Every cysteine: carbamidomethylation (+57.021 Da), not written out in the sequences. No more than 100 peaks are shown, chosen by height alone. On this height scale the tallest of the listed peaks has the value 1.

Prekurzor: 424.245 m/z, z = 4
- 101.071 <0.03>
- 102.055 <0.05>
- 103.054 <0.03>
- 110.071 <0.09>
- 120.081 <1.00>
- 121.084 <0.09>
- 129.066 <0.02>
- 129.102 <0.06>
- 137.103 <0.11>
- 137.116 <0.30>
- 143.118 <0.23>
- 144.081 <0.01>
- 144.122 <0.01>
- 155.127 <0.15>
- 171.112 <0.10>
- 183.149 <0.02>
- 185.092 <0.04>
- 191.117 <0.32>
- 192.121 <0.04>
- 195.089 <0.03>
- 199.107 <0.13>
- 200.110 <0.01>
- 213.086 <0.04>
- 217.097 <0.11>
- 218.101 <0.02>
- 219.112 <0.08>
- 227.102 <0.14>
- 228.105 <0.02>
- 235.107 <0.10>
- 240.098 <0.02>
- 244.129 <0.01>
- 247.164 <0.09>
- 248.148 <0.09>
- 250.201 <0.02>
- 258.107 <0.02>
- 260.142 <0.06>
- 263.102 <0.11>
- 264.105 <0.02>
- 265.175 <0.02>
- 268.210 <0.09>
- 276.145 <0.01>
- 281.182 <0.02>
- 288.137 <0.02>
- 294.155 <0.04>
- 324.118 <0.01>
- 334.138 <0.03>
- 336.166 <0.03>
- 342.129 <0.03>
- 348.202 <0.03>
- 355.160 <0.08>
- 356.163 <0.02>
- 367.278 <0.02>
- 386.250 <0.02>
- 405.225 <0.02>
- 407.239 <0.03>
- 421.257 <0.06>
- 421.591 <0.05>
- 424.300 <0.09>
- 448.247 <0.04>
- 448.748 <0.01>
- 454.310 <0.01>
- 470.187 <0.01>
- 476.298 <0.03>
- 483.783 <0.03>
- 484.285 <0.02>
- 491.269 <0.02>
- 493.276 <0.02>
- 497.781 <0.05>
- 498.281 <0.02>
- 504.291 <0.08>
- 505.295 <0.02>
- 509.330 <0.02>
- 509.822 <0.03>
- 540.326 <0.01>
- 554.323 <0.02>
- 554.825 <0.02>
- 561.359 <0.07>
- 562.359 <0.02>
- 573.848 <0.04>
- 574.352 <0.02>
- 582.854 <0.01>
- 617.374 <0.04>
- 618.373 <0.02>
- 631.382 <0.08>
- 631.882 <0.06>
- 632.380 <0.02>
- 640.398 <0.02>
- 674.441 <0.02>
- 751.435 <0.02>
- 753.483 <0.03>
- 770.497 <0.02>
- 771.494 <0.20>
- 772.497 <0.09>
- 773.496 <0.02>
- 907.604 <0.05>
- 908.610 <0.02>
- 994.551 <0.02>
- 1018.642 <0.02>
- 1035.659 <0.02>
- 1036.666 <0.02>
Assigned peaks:
101.071  immonium Q
102.055  immonium E
110.071  immonium H
120.081  immonium F
121.084  immonium F M+1
137.116  y1-H2O
143.118  a2
144.122  a2 M+1
155.127  y1
171.112  b2
185.092  internal DP-CO
191.117  internal AF-CO
192.121  internal AF-CO M+1
199.107  internal PE-CO
200.110  internal PE-CO M+1
213.086  internal DP
219.112  internal AF
227.102  internal PE
228.105  internal PE M+1
235.107  internal FD-CO
240.098  internal EQ-H2O
250.201  y2-H2O
258.107  internal EQ
263.102  internal FD
264.105  internal FD M+1
265.175  internal QK(+8)
268.210  y2
281.182  y5²⁺
294.155  internal HGV
324.118  internal DPE-H2O
334.138  internal AFD
342.129  internal DPE
348.202  internal PLH
355.160  internal PEQ
356.163  internal PEQ M+1
367.278  y3
386.250  y7²⁺
405.225  internal PLHG
407.239  internal LHGV
421.257  y11³⁺
421.591  y11³⁺ M+1
454.310  y8²⁺
470.187  internal DPEQ
491.269  internal PEQK(+8)
504.291  internal PLHGV
505.295  internal PLHGV M+1
509.822  y9-NH3²⁺
561.359  y5
562.359  y5 M+1
573.848  y10-H2O²⁺
574.352  y10-H2O²⁺ M+1
582.854  y10²⁺
617.374  internal PLHGVL
618.373  internal PLHGVL M+1
631.382  y11²⁺
631.882  y11²⁺ M+1
632.380  y11²⁺ M+2
674.441  y6
771.494  y7
772.497  y7 M+1
773.496  y7 M+2
907.604  y8
908.610  y8 M+1
1018.642  y9-NH3
1035.659  y9
1036.666  y9 M+1
Call: VAFDPEQK(+8)PLHGVLK(+8)
P(correct): 0.99
Modified residues: a heavy SILAC label on K8 and a heavy SILAC label on K15
Formula: C66[13C]12H124N16[15N]4O21
Calculated monoisotopic mass: 1692.9534 Da
Backbone bonds with an ion: 11 of 14
Protein match: Ribosomal RNA processing protein 1 homolog B (RRP1B, Q14684)
Position in protein: 713-727
Measured neutral mass: 1692.951 Da
Order not fixed by the main ion series: V1-A2, F3-D4, H11-G12

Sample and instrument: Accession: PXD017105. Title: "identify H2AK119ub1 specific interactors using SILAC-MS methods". This sample is of Homo sapiens origin. Experimental condition: strain: HEK293T; material: nuclear extract pull-down; extract: mononucleosome pull-down, in-gel digest; bait: H2AK119ub1 mononucleosome and unmodified H2A mononucleosome mixed. Peptides were produced with trypsin as the protease. The measurements used Q Exactive as the mass spectrometer and HCD for fragmentation.